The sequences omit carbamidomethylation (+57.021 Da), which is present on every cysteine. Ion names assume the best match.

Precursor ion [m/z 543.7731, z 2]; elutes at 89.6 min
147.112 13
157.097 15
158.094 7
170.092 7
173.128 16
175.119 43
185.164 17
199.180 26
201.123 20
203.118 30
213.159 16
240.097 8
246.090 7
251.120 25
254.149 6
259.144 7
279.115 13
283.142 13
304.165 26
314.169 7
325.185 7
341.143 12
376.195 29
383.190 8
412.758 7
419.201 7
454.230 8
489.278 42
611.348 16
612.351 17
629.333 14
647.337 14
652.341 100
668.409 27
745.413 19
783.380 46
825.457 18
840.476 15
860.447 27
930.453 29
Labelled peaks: b2+ at 157.097, y1-NH3+ at 158.094, internal IS-CO at 173.128, y1+ at 175.119, internal IS at 201.123, internal FM-CO at 251.120, internal FM at 279.115, b3+ at 304.165, y3+ at 376.195, y6-H2O++ at 383.190, y4+ at 489.278, y5+ at 652.341, y6+ at 783.380, y7+ at 930.453
Leading candidate: GVFMYISNR - 99%
Modified residues: none
Formula: C49H75N13O13S
Precursor error: -1.1 ppm
Explained intensity: 54%
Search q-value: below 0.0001
Protein match: Procollagen-lysine,2-oxoglutarate 5-dioxygenase 2 (PLOD2, O00469)
Position in protein: 501-509
Protein's organism: Homo sapiens

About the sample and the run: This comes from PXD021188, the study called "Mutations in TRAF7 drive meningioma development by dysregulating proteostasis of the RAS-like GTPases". The origin of the sample is Homo sapiens. The sample: material: primary meningeal cells; extract: tryptic digest, total proteome. Protein digestion was performed with trypsin. The instrument used was Q Exactive HF.